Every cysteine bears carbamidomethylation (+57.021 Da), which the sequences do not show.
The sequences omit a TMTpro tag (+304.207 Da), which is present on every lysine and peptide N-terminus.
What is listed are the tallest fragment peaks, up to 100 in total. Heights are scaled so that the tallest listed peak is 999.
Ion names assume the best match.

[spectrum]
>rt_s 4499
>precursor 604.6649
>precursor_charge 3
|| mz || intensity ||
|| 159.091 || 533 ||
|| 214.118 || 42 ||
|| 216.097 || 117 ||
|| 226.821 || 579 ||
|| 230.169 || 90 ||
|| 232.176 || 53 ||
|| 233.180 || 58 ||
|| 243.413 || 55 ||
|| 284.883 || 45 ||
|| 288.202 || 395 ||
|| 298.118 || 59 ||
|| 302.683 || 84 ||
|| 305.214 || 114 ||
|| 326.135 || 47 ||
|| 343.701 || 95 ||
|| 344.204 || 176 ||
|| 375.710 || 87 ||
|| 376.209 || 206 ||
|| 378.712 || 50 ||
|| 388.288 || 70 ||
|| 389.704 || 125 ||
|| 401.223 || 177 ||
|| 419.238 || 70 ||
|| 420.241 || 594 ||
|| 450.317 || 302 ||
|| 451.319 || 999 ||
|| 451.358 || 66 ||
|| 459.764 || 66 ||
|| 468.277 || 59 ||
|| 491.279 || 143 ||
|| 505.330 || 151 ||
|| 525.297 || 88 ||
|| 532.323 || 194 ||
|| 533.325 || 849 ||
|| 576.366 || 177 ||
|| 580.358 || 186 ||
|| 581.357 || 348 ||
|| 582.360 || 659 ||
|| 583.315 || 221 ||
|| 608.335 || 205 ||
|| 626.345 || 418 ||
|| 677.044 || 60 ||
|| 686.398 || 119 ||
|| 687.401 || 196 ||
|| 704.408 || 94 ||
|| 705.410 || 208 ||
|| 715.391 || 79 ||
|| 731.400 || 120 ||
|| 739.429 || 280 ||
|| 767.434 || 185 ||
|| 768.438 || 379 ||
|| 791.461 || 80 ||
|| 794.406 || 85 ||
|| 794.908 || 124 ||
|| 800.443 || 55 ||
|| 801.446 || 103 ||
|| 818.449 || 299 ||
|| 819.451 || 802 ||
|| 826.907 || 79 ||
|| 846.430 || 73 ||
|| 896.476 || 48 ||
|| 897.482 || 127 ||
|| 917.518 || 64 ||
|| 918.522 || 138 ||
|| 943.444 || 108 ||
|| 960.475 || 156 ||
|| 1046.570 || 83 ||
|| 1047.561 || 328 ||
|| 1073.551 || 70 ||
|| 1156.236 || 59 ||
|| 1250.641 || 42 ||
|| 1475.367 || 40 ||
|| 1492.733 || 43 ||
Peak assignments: y(2) +IR (288.20), y(6) (731.40), y(7) +D (846.43), y(8) +N (960.48), y(9) +L (1073.55), b(1) +Y (468.28), b(2) +G (525.30), b(3) +T (626.35), b(4) +I (739.43), y(8)-NH3 (943.44), b(3)-H2O (608.34), cleaved tag (305.21)
Top candidate: YGTILNDNTLDIR, probability 0.45 / YGTIINDNTLDIR, probability 0.45
I/L variants: identical fragment masses.
Neutral mass: 1810.973 Da

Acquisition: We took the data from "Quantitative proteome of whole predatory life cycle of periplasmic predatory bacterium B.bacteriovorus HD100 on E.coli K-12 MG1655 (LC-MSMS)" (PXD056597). This sample is of Bdellovibrio bacteriovorus HD100 origin. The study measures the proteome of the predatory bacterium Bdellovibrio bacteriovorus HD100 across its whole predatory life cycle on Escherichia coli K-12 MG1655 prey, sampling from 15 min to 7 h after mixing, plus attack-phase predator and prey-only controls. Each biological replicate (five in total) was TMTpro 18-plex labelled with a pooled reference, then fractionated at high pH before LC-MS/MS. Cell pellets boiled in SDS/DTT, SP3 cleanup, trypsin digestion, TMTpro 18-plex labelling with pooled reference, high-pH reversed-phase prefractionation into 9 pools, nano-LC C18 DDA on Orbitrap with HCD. Conditions of this sample: strain: HD100 and K-12 MG1655; material: cell pellet; genotype: wild type; medium: Ca/HEPES buffer. Cleaved with trypsin. Which instrument? Orbitrap Fusion Lumos.